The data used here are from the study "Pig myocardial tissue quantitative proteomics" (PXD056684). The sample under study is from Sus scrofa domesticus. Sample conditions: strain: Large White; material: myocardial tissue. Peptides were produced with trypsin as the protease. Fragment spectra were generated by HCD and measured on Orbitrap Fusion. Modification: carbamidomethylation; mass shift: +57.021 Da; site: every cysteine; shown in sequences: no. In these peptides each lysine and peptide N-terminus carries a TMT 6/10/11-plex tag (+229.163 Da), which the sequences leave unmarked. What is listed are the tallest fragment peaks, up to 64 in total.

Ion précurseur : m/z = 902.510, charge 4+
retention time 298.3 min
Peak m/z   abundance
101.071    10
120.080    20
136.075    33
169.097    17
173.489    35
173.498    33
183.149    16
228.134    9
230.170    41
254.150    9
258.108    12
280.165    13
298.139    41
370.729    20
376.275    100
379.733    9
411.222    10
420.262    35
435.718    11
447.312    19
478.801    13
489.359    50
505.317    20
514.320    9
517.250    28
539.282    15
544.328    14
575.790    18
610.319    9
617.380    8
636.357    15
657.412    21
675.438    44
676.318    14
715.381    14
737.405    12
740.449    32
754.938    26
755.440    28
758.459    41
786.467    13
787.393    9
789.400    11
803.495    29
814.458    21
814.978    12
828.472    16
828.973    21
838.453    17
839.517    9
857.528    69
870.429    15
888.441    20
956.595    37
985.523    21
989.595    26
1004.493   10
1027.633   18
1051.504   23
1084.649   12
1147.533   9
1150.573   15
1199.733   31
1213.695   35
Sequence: LNSLTVVAGEPAELQASIEGAQPISVQWLK, probability 0.90
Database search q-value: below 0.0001 | Observed mass: 3606.011 Da | Residues the ladder does not order: L1-S3, P11-Q22, P23-I24, S25-V26
Identified fragments: 101.07 (imm Q), 169.10 (internal PA), 228.13 (internal VQ), 230.17 (cleaved tag), 258.11 (internal AGE), 298.14 (internal EPA), 376.28 (y1), 411.22 (internal PAEL), 489.36 (y2), 539.28 (internal PAELQ), 544.33 (b3), 610.32 (internal PAELQA), 657.41 (b4), 675.44 (y3), 740.45 (b5-H2O), 758.46 (b5), 786.47 (y4-NH3), 803.50 (y4), 839.52 (b6-H2O), 857.53 (b6), 956.60 (b7), 989.60 (y6), 1027.63 (b8), 1084.65 (b9), 1199.73 (y8), 1213.70 (b10)
Probably mixed in: WGDAGATYVVESTGVFTTMEK (3+), giving 505.32 (y2), 636.36 (y3), 737.41 (y4), 787.39 (b6), 838.45 (y5), 888.44 (b7), 985.52 (y6), 1051.50 (b8), 1150.57 (b9)